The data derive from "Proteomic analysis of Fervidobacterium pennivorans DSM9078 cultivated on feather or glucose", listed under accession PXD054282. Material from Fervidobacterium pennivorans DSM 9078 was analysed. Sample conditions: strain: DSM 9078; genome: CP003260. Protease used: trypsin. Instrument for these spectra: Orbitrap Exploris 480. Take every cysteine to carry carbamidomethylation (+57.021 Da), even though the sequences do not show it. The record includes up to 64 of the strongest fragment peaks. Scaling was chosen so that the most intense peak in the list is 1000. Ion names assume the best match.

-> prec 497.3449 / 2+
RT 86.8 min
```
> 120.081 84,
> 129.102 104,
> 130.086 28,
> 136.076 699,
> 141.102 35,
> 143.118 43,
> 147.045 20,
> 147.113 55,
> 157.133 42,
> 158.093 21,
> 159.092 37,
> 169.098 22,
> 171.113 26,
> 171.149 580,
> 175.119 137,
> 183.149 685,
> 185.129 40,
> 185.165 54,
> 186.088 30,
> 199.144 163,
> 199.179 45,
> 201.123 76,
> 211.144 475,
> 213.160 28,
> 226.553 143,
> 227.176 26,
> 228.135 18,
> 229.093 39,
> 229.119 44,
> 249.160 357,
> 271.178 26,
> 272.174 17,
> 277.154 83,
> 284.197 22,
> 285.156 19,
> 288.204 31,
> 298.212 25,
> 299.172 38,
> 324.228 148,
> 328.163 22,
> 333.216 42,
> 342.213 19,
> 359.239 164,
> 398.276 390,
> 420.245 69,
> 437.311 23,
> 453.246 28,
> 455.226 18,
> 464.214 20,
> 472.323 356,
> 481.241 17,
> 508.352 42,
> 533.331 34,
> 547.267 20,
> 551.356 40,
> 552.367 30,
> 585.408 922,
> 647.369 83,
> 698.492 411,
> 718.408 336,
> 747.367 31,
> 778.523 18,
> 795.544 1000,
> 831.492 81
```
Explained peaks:
175.119,y1
288.204,y2
359.239,y3
472.323,y4
585.408,y5
698.492,y6
795.544,y7
398.276,y7^2
199.144,b2
158.093,y1-NH3
271.178,y2-NH3
342.213,y3-NH3
778.523,y7-NH3
171.149,a2
157.133,int. LA-CO
183.149,int. PL-CO
185.129,int. LA
199.179,int. LL-CO
211.144,int. PL
227.176,int. LL
298.212,int. LLA
324.228,int. PLL
437.311,int. PLLL
508.352,int. PLLLA
Potential peptides: {"VVPLLLAIR": 0.99}
Modified residues: none
Chemical formula: C48H88N12O10
Matched intensity: 66%
Cleavages seen: 7 of 8
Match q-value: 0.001
Measured neutral mass: 992.675 Da
Residues whose order the peaks leave open: none